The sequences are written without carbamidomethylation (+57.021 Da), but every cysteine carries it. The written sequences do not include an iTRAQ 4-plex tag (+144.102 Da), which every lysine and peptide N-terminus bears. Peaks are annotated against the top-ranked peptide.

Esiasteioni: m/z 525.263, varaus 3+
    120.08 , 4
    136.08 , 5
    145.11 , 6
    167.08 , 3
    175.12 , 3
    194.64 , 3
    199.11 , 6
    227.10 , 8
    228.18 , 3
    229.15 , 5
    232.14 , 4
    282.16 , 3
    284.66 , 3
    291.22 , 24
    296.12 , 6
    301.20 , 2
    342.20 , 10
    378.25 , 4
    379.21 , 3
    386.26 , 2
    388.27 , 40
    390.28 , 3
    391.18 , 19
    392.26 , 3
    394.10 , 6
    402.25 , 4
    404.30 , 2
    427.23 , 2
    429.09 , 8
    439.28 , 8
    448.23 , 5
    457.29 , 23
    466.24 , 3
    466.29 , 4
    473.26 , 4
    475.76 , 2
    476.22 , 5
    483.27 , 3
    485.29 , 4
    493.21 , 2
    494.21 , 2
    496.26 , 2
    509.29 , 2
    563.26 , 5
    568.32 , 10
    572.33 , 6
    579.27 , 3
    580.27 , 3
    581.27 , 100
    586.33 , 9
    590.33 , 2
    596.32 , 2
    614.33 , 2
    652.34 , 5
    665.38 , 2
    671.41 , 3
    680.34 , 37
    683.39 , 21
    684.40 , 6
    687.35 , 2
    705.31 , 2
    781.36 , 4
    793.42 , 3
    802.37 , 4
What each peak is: 120.08: F immonium; 194.64: y(2)^2+; 199.11: PE-CO internal; 227.10: PE internal; 229.15: y(3)-H3PO4^2+; 232.14: b(1); 291.22: y(1); 342.20: y(5)-H3PO4^2+; 379.21: b(2); 388.27: y(2); 391.18: y(5)^2+; 394.10: PES(ph) internal; 448.23: b(3)-H2O; 457.29: y(3)-H3PO4; 563.26: b(4)-H2O; 581.27: b(4); 586.33: y(4)-H3PO4; 652.34: a(5); 680.34: b(5); 683.39: y(5)-H3PO4; 781.36: y(5); 793.42: b(6)
Peptide candidates:
* SFSDVLPES(ph)PK, probability 99%
Elemental formula: C62[13C]6H109N14[15N]2O24P | Matched intensity: 70% | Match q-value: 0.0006 | Order not fixed by the main ion series: S3-D4, P7-S9

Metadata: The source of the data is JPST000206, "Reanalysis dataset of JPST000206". Source species: Homo sapiens. The sample: strain: HCT116; material: cells; extract: IMAC phosphopeptide enrichment; itraq mix: metastatic clone (116, 117) and non-metastatic parent clone (114, 115). Proteolysis was carried out with trypsin. Which instrument? LTQ Orbitrap Velos.